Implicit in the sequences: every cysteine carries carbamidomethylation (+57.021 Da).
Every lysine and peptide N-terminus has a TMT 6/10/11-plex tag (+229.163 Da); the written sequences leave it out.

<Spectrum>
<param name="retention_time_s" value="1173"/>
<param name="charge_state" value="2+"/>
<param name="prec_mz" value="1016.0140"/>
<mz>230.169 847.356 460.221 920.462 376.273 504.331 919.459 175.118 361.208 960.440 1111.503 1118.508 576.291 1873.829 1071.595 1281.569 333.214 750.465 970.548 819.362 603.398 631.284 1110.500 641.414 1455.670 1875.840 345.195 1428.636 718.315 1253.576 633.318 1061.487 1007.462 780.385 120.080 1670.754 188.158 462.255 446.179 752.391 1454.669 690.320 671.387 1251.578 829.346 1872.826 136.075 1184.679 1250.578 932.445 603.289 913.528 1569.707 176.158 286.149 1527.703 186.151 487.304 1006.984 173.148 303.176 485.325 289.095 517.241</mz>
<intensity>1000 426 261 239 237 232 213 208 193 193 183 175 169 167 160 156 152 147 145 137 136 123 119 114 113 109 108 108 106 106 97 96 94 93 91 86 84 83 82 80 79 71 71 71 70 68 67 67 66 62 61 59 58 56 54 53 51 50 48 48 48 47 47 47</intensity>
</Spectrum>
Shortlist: {"DDGNSEITGYFVQK": 0.99}
Mods: only the fixed ones
Share of listed intensity explained: 58%
Cleavages seen: 13 of 13
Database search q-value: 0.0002
Neutral mass: 2030.013 Da
Residues whose order the peaks leave open: none
What each peak is: tag ion = 230.169; b6 = 847.356; b2 = 460.221; y1 = 376.273; y2 = 504.331; b7 = 960.440; b9 = 1118.508; y7 = 1071.595; b10 = 1281.569; y4 = 750.465; y6 = 970.548; a6 = 819.362; y3 = 603.398; b4 = 631.284; b1 = 345.195; b11 = 1428.636; b5 = 718.315; a10 = 1253.576; b8 = 1061.487; immonium F = 120.080; a5 = 690.320; b6-H2O = 829.346; immonium Y = 136.075; y8 = 1184.679; a7 = 932.445; a4 = 603.289; y5 = 913.528; b12 = 1527.703; y2-NH3 = 487.304; b3 = 517.241

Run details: The protein sample was treated with trypsin for digestion. Ion dissociation was performed by HCD.